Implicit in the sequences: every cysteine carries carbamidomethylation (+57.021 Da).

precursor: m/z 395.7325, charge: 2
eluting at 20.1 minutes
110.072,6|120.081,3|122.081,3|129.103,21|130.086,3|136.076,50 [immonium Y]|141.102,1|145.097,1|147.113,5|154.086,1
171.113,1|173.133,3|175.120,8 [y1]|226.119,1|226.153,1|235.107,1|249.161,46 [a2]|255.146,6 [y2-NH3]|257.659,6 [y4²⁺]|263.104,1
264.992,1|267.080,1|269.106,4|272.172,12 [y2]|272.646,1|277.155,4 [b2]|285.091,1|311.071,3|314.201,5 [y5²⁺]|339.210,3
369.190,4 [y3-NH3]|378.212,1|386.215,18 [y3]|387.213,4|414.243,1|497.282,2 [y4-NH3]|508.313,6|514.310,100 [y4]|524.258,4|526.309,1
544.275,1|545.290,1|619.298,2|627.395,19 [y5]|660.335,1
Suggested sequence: YIKNPR (confidence 0.99)
Chemical formula: C36H59N11O9; Precursor error: +0.9 ppm; Intensity explained: 76%; Source protein: T-complex protein 1 subunit gamma (CCT3, P49368); Location: 232-237; Protein's organism: Homo sapiens; Measured neutral mass: 789.450 Da; Stretches of unproven order: none

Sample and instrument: The sample derives from Homo sapiens. Digestion: trypsin. Note that fragmentation was by HCD.